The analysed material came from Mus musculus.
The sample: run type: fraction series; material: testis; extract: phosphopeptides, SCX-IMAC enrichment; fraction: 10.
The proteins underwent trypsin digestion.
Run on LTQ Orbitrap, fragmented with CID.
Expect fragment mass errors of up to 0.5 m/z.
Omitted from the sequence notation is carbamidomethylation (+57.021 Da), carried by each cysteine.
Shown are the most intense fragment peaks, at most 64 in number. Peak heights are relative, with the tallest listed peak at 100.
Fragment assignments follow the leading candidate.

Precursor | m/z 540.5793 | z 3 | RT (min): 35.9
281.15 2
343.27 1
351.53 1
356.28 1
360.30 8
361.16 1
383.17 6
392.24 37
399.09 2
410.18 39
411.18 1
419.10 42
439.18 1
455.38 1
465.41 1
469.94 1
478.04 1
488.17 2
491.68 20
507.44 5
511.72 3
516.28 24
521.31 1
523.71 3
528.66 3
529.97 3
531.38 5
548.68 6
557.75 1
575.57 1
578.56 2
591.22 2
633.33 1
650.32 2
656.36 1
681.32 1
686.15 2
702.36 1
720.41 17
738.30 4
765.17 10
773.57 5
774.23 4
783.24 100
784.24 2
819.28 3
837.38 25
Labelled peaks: 392.24 (y6++); 410.18 (b8-H2O++); 419.10 (b8++); 528.66 (y9++); 591.22 (b11++); 686.15 (y5); 720.41 (b7-H2O); 738.30 (b7); 765.17 (y6-H2O); 783.24 (y6); 837.38 (b8)
Candidate: HLALESSVPSCS(ph)PR (prob. 0.90)
Chemical formula: C64H107N20O25PS; Calculated mass: 1618.7175 Da; Precursor mass error: -0.9 ppm; Cleavages seen: 5 of 13; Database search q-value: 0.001; Protein: Protein TASOR 2 (Tasor2, Q5DTT3); Position in protein: 1529-1542; Order not fixed by the main ion series: H1-E5, S10-C11, S12-R14